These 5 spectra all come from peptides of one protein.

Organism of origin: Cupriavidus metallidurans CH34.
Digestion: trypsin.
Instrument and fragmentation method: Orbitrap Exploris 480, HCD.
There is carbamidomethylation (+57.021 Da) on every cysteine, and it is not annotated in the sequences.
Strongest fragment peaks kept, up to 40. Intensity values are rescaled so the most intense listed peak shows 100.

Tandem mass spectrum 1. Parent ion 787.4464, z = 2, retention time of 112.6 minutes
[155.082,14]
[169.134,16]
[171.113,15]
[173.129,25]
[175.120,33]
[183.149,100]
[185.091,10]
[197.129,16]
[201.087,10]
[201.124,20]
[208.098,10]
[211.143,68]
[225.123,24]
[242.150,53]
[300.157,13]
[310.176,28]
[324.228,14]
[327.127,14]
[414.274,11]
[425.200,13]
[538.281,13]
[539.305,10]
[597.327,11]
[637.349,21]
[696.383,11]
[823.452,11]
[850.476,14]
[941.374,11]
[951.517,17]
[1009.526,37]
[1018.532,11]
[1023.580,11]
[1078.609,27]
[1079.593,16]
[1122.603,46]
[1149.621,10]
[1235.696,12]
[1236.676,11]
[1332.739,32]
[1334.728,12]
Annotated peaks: 310.176 y2 +YK, 425.200 y3 +D, 538.281 y4 +L, 637.349 y5 +V, 823.452 y7 +SV, 1009.526 y9 +GQ(deam), 1122.603 y10 +L, 1235.696 y11 +I, 1332.739 y12 +P, 242.150 b2 +LQ, 225.123 b2-NH3, 300.157 internal LGQ(deam), 324.228 internal PIL, 597.327 internal PILGQ(deam)S
Candidate sequences:
* LQPILGQ(deam)SVVLDYK [highly likely, 85%]

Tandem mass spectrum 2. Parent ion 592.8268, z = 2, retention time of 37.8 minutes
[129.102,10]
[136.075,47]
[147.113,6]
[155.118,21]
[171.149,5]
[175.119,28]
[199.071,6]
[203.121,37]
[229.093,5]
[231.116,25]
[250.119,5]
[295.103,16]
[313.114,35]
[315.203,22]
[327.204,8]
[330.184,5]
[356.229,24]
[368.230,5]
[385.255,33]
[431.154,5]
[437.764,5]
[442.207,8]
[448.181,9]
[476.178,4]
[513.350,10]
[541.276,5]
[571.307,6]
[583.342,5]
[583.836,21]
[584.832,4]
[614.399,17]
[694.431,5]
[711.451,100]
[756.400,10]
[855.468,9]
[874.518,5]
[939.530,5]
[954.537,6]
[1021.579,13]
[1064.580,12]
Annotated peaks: 147.113 y1 +K, 315.203 y3 +PA, 756.400 y7, 855.468 y8 +V, 954.537 y9 +V, 231.116 b2 +VM, 330.184 b3 +V, 129.102 y1-H2O, 203.121 a2, 442.207 internal VNNN
Candidate sequences:
* VMVVNNNVPAK [almost certain, 99%]

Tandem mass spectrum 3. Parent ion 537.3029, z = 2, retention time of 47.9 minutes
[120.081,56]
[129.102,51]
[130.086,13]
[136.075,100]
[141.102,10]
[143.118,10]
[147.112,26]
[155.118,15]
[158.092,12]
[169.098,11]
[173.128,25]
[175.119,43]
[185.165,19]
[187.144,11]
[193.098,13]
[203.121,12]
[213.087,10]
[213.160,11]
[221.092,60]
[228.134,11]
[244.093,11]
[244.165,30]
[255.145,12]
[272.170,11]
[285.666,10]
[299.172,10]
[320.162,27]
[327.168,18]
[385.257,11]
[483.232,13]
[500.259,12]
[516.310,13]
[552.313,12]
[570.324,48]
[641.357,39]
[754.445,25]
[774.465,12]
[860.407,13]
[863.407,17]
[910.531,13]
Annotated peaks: 147.112 y1 +K, 244.165 y2 +P, 570.324 y6, 285.666 y6++, 641.357 y7 +A, 754.445 y8 +L, 910.531 y10 +GV, 221.092 b2 +YG, 320.162 b3 +V, 129.102 y1-H2O, 130.086 y1-NH3, 228.134 y5-H2O++, 552.313 y6-H2O, 193.098 a2, 141.102 internal AP-CO, 169.098 internal AP, 185.165 internal VL-CO, 213.160 internal VL, 327.168 internal PAGT, 136.075 immonium Y
Candidate sequences:
* YGVLAPAGTPK [almost certain, 99%]

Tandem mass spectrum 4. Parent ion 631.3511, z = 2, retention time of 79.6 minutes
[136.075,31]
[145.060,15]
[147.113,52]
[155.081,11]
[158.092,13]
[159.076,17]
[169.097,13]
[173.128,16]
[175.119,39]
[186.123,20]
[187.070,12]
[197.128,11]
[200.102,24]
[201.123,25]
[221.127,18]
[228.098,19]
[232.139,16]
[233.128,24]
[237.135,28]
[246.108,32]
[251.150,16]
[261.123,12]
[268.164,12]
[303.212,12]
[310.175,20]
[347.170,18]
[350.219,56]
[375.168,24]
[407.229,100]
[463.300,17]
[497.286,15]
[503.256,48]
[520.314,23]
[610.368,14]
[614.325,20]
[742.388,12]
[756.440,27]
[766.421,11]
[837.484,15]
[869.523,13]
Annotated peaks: 147.113 y1 +K, 310.175 y2 +Y, 407.229 y3 +P, 520.314 y4 +I, 756.440 y6 +VH, 869.523 y7 +I, 145.060 b2 +SG, 246.108 b3 +T, 742.388 b7, 228.098 b3-H2O, 375.168 b4-H2O, 350.219 internal IVH, 463.300 internal IVHI, 497.286 internal FIVH, 136.075 immonium Y
Candidate sequences:
* SGTFIVHIPYK [almost certain, 99%]

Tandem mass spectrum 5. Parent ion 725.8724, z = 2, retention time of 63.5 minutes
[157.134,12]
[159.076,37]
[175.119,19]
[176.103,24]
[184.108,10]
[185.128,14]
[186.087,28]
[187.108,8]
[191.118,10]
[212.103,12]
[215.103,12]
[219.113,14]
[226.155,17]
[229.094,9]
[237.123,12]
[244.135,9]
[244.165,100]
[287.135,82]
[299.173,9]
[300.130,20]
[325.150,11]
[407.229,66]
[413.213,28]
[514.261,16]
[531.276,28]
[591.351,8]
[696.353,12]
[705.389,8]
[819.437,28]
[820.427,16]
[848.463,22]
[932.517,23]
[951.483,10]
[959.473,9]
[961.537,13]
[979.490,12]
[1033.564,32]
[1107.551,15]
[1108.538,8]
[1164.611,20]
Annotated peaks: 244.165 y2 +PK, 407.229 y3 +Y, 591.351 y5 +AI, 705.389 y6 +N, 819.437 y7 +N, 932.517 y8 +I, 1033.564 y9 +T, 1164.611 y10 +M, 159.076 b2 +TG, 287.135 b3 +Q, 226.155 y2-H2O, 157.134 internal AI-CO, 185.128 internal AI, 186.087 internal GQ, 229.094 internal NN, 299.173 internal NAI, 300.130 internal NNA, 413.213 internal INNA
Candidate sequences:
* TGQMTINNAIYPK [almost certain, 99%]

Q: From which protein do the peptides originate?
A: Extra-cytoplasmatic solute receptor (bug, Q1LFC4).

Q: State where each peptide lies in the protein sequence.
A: LQPILGQSVVLDYK (84-97), TGQMTINNAIYPK (124-136), VMVVNNNVPAK (157-167), SGTFIVHIPYK (205-215), YGVLAPAGTPK (282-292).

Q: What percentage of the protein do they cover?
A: The covered part amounts to 60 of 353 residues (17%).